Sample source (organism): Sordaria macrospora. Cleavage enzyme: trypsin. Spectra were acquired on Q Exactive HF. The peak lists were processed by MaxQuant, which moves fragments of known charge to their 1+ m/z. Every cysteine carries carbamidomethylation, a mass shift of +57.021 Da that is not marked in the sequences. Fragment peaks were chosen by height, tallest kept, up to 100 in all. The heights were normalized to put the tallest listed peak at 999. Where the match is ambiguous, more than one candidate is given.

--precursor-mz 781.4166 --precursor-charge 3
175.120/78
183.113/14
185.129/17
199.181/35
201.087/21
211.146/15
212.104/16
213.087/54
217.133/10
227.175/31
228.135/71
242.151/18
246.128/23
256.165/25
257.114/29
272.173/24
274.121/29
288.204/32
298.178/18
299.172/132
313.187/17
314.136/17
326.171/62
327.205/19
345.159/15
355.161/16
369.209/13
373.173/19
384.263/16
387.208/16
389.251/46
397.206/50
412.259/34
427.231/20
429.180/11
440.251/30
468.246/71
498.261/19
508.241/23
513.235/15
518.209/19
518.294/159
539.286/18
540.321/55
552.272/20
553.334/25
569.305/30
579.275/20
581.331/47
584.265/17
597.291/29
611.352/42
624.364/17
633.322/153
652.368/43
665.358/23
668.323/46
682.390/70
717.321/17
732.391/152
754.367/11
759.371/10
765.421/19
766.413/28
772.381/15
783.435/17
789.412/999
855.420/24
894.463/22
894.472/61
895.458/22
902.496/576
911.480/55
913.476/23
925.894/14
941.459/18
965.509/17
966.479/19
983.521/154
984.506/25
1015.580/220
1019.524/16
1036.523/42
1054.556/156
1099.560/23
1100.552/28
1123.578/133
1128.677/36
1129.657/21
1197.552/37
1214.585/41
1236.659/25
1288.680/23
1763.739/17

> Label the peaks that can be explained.
y1+ (175.120); int AL (185.129); int LI-CO (199.181); int EA (201.087); int LI (227.175); b2+ (228.135); int LQ (242.151); int CL-CO (246.128); int CL (274.121); y2+ (288.204); b3+ (299.172); int ALQ (313.187); int ACL (345.159); int AATE (373.173); a4+ (384.263); int CLI (387.208); y3+ (389.251); b4+ (412.259); int NALQ (427.231); y4+ (518.294); b5+ (540.321); b6+ (611.352); y5+ (633.322); b7-NH3+ (665.358); b7+ (682.390); y6+ (732.391); b8-H2O+ (765.421); b8-NH3+ (766.413); y7-NH3+ (772.381); b8+ (783.435); y7+ (789.412); b9-H2O+ (894.472); b9-NH3+ (895.458); y8+ (902.496); b10-H2O+ (965.509); b10+ (983.521); y9+ (1015.580); b11+ (1054.556); b12-NH3+ (1197.552); b12+ (1214.585)

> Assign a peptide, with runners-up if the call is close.
INALQAATEAACLILGVDETIR 0.99

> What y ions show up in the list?
y1, y2, y3, y4, y5, y6, y7, y8 and y9.

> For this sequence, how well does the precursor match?
Theoretical m/z 781.4177; mass error -1.4 ppm.